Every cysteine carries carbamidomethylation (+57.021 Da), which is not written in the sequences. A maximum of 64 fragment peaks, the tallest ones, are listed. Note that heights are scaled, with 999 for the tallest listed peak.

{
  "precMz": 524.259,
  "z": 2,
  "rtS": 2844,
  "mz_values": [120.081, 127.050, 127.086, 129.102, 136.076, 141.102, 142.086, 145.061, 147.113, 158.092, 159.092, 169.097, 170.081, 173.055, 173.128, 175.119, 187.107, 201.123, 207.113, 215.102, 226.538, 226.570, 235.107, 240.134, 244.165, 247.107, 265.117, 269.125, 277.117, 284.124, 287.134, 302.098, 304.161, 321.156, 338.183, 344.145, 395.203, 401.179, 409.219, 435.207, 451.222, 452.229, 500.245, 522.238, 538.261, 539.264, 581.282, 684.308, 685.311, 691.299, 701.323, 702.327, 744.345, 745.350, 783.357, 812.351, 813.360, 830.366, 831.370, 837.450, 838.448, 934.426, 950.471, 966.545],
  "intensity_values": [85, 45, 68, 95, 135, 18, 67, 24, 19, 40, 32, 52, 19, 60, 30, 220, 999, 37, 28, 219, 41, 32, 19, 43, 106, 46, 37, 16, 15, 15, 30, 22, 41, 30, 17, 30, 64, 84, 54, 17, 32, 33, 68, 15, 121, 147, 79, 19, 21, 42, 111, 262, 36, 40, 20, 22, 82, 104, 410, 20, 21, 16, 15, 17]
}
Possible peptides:
#1 LSGVGGW[Dioxidation]DPK, 0.35
Peaks accounted for: 147.113 = y1; 244.165 = y2; 691.299 = y6; 934.426 = y9; 201.123 = b2; 129.102 = y1-H2O; 830.366 = y8-NH3; 240.134 = b3-H2O; 173.128 = a2; 159.092 = imm W

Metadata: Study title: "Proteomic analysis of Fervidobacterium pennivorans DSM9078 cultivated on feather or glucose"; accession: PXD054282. The analysed material came from Fervidobacterium pennivorans DSM 9078. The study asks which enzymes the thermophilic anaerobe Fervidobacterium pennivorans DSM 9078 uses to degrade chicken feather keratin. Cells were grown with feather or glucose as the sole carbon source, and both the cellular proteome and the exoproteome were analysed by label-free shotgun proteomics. Proteins were extracted by bead-beating, briefly run into SDS-PAGE as a single band, alkylated and digested with trypsin. Peptides were analysed on an Orbitrap Exploris 480 in data-dependent mode and quantified by spectral counting. Sample details: strain: DSM 9078; genome: CP003260. The protein sample was treated with trypsin for digestion. Which instrument? Orbitrap Exploris 480.